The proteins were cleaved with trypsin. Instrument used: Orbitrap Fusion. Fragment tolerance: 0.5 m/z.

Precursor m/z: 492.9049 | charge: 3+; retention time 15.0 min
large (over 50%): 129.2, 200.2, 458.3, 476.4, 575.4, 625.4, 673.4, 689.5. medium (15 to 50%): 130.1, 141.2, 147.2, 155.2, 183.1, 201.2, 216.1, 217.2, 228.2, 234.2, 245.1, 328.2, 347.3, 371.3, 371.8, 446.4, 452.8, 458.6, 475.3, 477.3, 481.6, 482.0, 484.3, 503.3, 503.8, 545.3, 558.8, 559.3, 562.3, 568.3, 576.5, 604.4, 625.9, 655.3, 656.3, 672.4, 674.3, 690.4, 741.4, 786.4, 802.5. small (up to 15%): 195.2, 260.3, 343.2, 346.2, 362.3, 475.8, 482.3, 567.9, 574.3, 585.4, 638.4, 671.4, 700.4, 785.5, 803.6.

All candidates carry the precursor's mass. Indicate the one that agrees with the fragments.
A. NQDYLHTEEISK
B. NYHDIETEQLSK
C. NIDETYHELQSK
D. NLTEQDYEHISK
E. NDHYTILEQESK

Option C: NIDETYHELQSK. Matching the b and y ions to the spectrum gives 4 for A, 5 for B, 13 for C, 9 for D and 2 for E.

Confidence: near certain, 99%
Explained peaks: y_1 147.2; y_2 234.2; y_3 362.3; y_4 475.3; y_5 604.4; y_6 741.4; y_6++ 371.3; y_7++ 452.8; y_8++ 503.3; y_9++ 567.9; y_10++ 625.4; b_2 228.2; b_3 343.2; y_1-H2O 129.2; y_2-NH3 217.2; a_2 200.2; a_5 545.3